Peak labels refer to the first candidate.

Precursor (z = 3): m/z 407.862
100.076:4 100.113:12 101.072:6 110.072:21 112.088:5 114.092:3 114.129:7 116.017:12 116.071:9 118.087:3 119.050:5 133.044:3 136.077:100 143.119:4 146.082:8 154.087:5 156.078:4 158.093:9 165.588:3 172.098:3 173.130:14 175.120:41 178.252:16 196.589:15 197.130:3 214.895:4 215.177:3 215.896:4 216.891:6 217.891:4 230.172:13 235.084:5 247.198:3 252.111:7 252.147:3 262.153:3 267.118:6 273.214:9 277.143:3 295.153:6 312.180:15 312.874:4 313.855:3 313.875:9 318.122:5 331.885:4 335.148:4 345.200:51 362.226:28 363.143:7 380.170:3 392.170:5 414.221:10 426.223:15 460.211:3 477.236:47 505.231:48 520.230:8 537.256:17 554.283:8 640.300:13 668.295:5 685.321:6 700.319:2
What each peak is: 175.12 -> y1+ +R; 312.18 -> y2+ +H; 426.22 -> y3+ +N; 554.28 -> y4+ +Q; 345.20 -> b1+ +[+229.1629]-D; 505.23 -> b2+ +C[+57.0215]; 668.30 -> b3+ +Y; 158.09 -> y1-NH3+; 295.15 -> y2-NH3+; 537.26 -> y4-NH3+; 700.32 -> y5-NH3+; 477.24 -> a2+; 640.30 -> a3+; 252.11 -> internal NH; 380.17 -> internal QNH; 101.07 -> immonium Q; 110.07 -> immonium H; 112.09 -> immonium R-NH3; 133.04 -> immonium C(cam); 136.08 -> immonium Y; 230.17 -> tag ion
Proposed sequence: [+229.1629]-DC[+57.0215]YQNHR (high)
Matched intensity: 61%
Bonds covered: 6 of 6
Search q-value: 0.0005
Observed mass: 1220.564 Da
Residues whose order the peaks leave open: none

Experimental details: The biological source of the sample is Desulfitobacterium hafniense DCB-2. The sample: strain: DCB-2; material: cells; extract: OFF-Gel peptide fraction; fraction: 12. Proteins were digested with trypsin. Instrument: Orbitrap Fusion Lumos (fragmentation by HCD).